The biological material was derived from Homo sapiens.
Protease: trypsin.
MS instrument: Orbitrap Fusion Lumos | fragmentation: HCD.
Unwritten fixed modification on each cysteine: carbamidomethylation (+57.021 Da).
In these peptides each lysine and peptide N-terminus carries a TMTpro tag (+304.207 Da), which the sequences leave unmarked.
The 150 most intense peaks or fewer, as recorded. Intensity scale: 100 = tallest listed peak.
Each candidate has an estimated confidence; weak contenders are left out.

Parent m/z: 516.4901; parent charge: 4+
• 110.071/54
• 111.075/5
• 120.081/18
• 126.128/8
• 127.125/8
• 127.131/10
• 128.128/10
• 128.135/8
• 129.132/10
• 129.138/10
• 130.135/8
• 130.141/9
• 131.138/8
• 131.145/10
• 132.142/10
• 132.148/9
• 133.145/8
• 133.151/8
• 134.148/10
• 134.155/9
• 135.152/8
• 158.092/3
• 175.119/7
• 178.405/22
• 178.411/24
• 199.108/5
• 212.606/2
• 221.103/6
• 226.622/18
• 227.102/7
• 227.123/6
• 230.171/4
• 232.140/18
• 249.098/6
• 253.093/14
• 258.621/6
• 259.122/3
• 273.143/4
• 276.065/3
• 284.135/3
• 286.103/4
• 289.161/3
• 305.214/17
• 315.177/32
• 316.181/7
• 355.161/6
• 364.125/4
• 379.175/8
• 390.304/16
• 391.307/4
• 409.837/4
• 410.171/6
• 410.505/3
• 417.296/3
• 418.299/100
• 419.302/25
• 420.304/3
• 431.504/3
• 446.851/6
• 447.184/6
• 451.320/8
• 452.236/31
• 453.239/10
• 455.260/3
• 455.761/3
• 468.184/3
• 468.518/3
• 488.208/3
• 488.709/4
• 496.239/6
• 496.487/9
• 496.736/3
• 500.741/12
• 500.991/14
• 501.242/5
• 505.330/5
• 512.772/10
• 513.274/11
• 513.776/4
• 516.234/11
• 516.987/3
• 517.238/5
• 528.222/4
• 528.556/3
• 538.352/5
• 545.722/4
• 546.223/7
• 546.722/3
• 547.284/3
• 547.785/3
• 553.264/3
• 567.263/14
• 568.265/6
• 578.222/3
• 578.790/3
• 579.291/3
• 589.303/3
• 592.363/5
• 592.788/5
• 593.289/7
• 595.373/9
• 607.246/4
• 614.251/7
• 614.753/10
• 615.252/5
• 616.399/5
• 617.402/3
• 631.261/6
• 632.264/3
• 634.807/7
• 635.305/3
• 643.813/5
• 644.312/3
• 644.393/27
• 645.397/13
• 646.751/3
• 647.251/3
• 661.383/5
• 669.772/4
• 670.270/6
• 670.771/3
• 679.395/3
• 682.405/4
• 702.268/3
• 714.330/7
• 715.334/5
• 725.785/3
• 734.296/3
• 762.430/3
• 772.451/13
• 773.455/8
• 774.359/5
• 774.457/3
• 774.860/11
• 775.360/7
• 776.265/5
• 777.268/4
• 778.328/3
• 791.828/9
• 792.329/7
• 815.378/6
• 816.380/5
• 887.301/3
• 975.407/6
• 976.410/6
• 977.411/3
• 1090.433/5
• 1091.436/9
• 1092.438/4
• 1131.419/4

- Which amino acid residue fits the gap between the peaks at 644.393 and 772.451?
  They sit 128.058 apart, and that matches glutamine (Q) (residue mass 128.059).

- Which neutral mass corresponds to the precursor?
  2061.931 Da, the result of (m/z minus 1.00728) times 4.

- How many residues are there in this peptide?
  14 residues.

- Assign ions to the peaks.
  110.071 immonium H, 111.075 immonium H M+1, 120.081 immonium F, 126.128 reporter, 127.125 reporter, 127.131 reporter, 128.128 reporter, 128.135 reporter, 129.132 reporter, 129.138 reporter, 130.135 reporter, 130.141 reporter, 131.138 reporter, 131.145 reporter, 132.142 reporter, 132.148 reporter, 133.145 reporter, 133.151 reporter, 134.148 reporter, 134.155 reporter, 135.152 reporter, 158.092 y1-NH3, 175.119 y1, 226.622 y4-CH4SO++, 227.123 y4-CH4SO++ M+1, 232.140 y2, 258.621 y4++, 259.122 y4++ M+1, 305.214 whole tag, 315.177 y3-CH4SO, 316.181 y3-CH4SO M+1, 355.161 int(PEQ), 379.175 y3, 390.304 a1, 391.307 a1 M+1, 418.299 b1, 419.302 b1 M+1, 420.304 b1 M+2, 452.236 y4-CH4SO, 453.239 y4-CH4SO M+1, 455.260 b5++, 455.761 b5++ M+1, 512.772 b6++, 513.274 b6++ M+1, 513.776 b6++ M+2, 567.263 y5-CH4SO, 568.265 y5-CH4SO M+1, 592.788 b7++, 593.289 b7++ M+1, 607.246 int(PEQHD), 616.399 a3, 617.402 a3 M+1, 631.261 y5, 632.264 y5 M+1, 644.393 b3, 645.397 b3 M+1, 714.330 y6-CH4SO, 715.334 y6-CH4SO M+1, 772.451 b4, 773.455 b4 M+1, 774.359 b10++, 774.457 b4 M+2, 778.328 y6, 815.378 y7-CH4SO, 816.380 y7-CH4SO M+1, 975.407 y8-CH4SO, 976.410 y8-CH4SO M+1, 977.411 y8-CH4SO M+2, 1090.433 y9-CH4SO

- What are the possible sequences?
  {"LPEQHDCTFDHM[Oxidation]GR": 0.99}

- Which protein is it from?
  AN1-type zinc finger protein 3 (ZFAND3, Q9H8U3), residues 186 to 199.

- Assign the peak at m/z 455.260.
  m/z 455.260 is due to b5++, that is, the first 5 residues (LPEQH), charge 2+.

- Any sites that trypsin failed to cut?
  No missed sites.